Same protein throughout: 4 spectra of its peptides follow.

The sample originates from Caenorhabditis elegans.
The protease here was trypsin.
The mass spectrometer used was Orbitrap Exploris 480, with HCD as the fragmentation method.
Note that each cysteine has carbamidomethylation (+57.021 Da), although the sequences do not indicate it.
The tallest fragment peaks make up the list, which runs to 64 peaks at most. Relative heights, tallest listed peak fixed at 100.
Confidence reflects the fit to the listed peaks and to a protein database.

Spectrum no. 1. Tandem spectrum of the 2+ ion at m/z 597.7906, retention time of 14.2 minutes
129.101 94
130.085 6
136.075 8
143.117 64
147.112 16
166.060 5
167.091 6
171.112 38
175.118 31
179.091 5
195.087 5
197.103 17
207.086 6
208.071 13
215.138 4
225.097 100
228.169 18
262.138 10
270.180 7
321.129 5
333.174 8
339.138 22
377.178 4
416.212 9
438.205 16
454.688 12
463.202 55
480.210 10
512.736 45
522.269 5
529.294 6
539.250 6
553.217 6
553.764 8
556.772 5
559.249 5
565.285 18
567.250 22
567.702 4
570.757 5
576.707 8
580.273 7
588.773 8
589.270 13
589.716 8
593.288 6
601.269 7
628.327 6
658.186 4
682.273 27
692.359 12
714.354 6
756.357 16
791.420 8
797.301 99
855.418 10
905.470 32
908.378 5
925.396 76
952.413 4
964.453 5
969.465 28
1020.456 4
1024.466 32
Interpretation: GIVKDDYNDR (prob. 99%)
Fragment annotation: 175.118 [y1], 567.250 [y4], 682.273 [y5], 797.301 [y6], 925.396 [y7], 463.202 [y7++], 1024.466 [y8], 512.736 [y8++], 171.112 [b2], 270.180 [b3], 628.327 [b6], 1020.456 [b9], 908.378 [y7-NH3], 454.688 [y7-NH3++], 143.117 [a2], 589.270 [parent-NH3++], 228.169 [VK internal], 136.075 [immonium Y]

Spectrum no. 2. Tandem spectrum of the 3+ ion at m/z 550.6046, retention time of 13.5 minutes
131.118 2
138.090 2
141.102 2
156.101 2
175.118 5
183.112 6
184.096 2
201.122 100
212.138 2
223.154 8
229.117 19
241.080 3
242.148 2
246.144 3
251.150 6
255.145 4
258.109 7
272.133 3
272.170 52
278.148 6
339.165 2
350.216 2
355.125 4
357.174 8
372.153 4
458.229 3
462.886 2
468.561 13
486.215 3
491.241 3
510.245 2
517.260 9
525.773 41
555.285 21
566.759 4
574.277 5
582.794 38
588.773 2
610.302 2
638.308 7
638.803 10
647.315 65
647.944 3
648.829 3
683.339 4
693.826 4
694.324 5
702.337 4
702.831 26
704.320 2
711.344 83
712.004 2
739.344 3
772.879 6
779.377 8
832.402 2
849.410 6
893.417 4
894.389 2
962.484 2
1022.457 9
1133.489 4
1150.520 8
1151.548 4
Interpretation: DLQENPNRQPGEPR (prob. 99%)
Fragment annotation: 175.118 [y1], 272.170 [y2], 458.229 [y4], 555.285 [y5], 278.148 [y5++], 683.339 [y6], 525.773 [y9++], 582.794 [y10++], 647.315 [y11++], 711.344 [y12++], 229.117 [b2], 357.174 [b3], 486.215 [b4], 255.145 [y2-NH3], 517.260 [y9-NH3++], 574.277 [y10-NH3++], 638.308 [y11-H2O++], 638.803 [y11-NH3++], 702.337 [y12-H2O++], 702.831 [y12-NH3++], 339.165 [b3-H2O], 201.122 [a2], 242.148 [LQ internal], 258.109 [QE internal]

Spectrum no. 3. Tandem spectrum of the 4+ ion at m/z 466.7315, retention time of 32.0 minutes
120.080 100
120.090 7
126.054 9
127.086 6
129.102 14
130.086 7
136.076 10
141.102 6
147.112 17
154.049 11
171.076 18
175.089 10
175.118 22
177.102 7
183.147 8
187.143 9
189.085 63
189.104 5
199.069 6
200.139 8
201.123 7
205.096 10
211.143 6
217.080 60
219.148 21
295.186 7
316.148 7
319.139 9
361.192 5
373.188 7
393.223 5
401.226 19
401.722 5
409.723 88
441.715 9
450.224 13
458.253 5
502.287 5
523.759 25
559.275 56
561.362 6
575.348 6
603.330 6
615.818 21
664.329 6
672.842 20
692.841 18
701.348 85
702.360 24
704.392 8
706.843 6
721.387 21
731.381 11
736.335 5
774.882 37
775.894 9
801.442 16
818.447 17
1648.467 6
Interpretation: SEVFGNLAFHNESTRR (prob. 99%)
Fragment annotation: 175.118 [y1], 450.224 [y7++], 523.759 [y8++], 559.275 [y9++], 373.188 [y9+++], 615.818 [y10++], 672.842 [y11++], 701.348 [y12++], 774.882 [y13++], 217.080 [b2], 316.148 [b3], 664.329 [y11-NH3++], 692.841 [y12-NH3++], 199.069 [b2-H2O], 189.085 [a2], 177.102 [FG-CO internal], 205.096 [FG internal], 319.139 [FGN internal], 120.080 [immonium F]

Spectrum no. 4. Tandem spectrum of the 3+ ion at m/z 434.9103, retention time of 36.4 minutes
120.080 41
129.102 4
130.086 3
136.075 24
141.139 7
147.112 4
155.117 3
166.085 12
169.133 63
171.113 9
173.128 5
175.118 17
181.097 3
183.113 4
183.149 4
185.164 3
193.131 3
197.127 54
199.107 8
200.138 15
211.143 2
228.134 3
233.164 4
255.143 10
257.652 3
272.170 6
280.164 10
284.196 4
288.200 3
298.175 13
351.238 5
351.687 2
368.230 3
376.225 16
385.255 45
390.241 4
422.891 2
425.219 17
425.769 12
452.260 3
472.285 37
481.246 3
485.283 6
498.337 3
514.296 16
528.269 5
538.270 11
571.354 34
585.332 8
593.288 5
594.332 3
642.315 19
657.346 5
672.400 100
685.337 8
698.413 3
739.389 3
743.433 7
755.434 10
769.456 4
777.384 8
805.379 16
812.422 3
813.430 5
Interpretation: ERELNYLPLR (prob. 99%)
Fragment annotation: 175.118 [y1], 288.200 [y2], 385.255 [y3], 193.131 [y3++], 498.337 [y4], 528.269 [b4], 642.315 [b5], 805.379 [b6], 368.230 [y3-NH3], 777.384 [a6], 136.075 [immonium Y]

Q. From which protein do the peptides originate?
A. Phosphatidylinositol 3,4,5-trisphosphate 3-phosphatase and dual-specificity protein phosphatase daf-18 (daf-18, G5EE01).

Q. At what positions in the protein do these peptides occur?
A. DLQENPNRQPGEPR (19-32), ERELNYLPLR (228-237), GIVKDDYNDR (457-466), SEVFGNLAFHNESTRR (542-557).

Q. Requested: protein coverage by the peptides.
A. Coverage: 50 of 962 residues, 5%.